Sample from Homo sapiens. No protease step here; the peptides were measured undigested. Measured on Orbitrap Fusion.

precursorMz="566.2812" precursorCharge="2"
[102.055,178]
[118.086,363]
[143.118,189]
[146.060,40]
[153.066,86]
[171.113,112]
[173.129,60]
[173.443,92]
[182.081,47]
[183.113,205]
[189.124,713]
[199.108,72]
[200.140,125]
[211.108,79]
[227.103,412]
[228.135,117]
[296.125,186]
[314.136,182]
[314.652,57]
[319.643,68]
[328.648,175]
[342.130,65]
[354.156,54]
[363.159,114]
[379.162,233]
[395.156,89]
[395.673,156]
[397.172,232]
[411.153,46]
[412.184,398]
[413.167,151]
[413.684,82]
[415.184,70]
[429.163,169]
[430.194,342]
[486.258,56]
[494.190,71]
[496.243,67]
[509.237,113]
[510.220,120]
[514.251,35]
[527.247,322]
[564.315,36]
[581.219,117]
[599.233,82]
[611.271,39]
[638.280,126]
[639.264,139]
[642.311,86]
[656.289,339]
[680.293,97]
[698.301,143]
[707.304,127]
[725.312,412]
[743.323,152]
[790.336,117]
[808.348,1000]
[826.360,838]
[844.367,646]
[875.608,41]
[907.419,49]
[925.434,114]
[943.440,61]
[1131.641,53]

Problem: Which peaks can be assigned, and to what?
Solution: 102.06 imm. E, 118.09 y1, 171.11 y2-H2O, 189.12 y2, 199.11 int. PE-CO, 200.14 a2, 211.11 b2-NH3, 227.10 int. PE, 228.14 b2, 296.13 int. PES-H2O, 314.14 int. PES, 342.13 int. DPE, 412.18 b4-H2O, 413.17 b4-NH3, 415.18 int. PEST, 429.16 int. SDPE, 430.19 b4, 509.24 b5-H2O, 510.22 b5-NH3, 514.25 int. PESTV, 527.25 b5, 638.28 b6-H2O, 639.26 b6-NH3, 656.29 b6, 725.31 b7-H2O, 743.32 b7, 826.36 b8-H2O, 844.37 b8, 925.43 b9-H2O, 943.44 b9

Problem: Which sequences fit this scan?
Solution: {"QVSDPESTVAV": 0.99}

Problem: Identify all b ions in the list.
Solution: b2, b4, b5, b6, b7, b8 and b9.

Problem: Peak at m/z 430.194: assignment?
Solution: The ion observed at m/z 430.194 is b4. It represents the first 4 residues (QVSD), charge 1+.

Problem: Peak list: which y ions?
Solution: y1 and y2.